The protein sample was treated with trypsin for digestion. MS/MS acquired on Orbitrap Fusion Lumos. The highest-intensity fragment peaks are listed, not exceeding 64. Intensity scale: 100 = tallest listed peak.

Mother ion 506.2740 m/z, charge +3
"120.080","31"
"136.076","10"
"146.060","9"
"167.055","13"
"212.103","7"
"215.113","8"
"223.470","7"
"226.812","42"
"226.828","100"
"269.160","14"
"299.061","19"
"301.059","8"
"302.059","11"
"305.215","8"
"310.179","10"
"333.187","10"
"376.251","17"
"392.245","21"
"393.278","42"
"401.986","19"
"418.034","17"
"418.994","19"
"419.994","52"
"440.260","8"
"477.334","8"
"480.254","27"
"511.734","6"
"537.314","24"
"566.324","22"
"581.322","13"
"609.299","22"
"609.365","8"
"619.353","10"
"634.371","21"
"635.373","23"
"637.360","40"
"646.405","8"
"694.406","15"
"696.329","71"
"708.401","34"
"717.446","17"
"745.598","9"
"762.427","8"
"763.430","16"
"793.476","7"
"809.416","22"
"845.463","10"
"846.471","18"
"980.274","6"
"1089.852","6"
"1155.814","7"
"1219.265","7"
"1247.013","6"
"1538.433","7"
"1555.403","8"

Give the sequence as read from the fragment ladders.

Precursor: m/z 506.2740; charge: 3+; neutral mass: 1515.800 Da.

Starting from water plus a proton (19.018), the y series reads from the C-terminus:
y ion 333.187: +314.169 = an unread stretch
y ion 480.254: +147.067 = F
y ion 609.299: +129.045 = E
y ion 696.329: +87.030 = S
y ion 809.416: +113.087 = L/I
Difference between MH+ and the last y ion: 707.39 = an unread stretch

Reading from the N-terminal end, the b series starts at a proton (1.007):
b1 376.251: +375.244 = A with the terminal +304.21
b2 566.324: +190.073 = W(+3.99)
b3 637.360: +71.036 = A
b4 708.401: +71.041 = A

These singly charged ions give only part of the sequence: (tmtpro)-AW(kyn)AALSEF(314.169 Da). Mass does not tell L from I, so L stands for either.

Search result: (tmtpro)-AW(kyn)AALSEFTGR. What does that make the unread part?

314.169 Da is TGR, whose residues add up to 314.170.
Whole peptide: calculated 1515.801 Da, measured 1515.800.

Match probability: 0.90
Peaks accounted for:
imm. F: 120.080
y2-NH3: 215.113
cleaved tag: 305.215
y3: 333.187
b1: 376.251
y4: 480.254
b2: 566.324
y5: 609.299
a3: 609.365
b3-H2O: 619.353
b3: 637.360
y6: 696.329
b4: 708.401
y7: 809.416